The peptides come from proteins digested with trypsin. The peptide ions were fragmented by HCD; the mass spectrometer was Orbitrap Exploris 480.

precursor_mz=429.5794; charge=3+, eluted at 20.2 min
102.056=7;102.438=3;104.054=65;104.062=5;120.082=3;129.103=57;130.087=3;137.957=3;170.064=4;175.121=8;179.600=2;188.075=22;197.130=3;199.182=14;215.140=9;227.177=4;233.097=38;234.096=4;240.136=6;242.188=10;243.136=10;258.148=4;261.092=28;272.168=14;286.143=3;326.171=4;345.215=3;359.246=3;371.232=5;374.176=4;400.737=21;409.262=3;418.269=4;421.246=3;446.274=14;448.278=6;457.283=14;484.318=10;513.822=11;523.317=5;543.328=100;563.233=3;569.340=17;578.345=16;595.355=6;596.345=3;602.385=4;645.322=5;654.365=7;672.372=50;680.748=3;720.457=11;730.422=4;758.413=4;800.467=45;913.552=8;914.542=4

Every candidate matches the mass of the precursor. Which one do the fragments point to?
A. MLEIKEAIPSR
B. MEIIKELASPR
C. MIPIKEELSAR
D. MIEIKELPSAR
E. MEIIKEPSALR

E, which is MEIIKEPSALR.

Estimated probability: 99%
Peak labels: imm(E) = 102.056, imm(M) = 104.054, y1 = 175.121, int II-CO = 199.182, int EI-CO = 215.140, int II = 227.177, a2 = 233.097, int KE-H2O = 240.136, int IK = 242.188, int EI = 243.136, int KE = 258.148, b2 = 261.092, y5 2+ = 272.168, y3 = 359.246, int IKE = 371.232, b3 = 374.176, y7 2+ = 400.737, y4 = 446.274, y8-H2O 2+ = 448.278, y8 2+ = 457.283, int EIIK = 484.318, y9 2+ = 513.822, y5 = 543.328, y10-H2O 2+ = 569.340, y10 2+ = 578.345, y6-H2O = 654.365, y6 = 672.372, y7 = 800.467, y8 = 913.552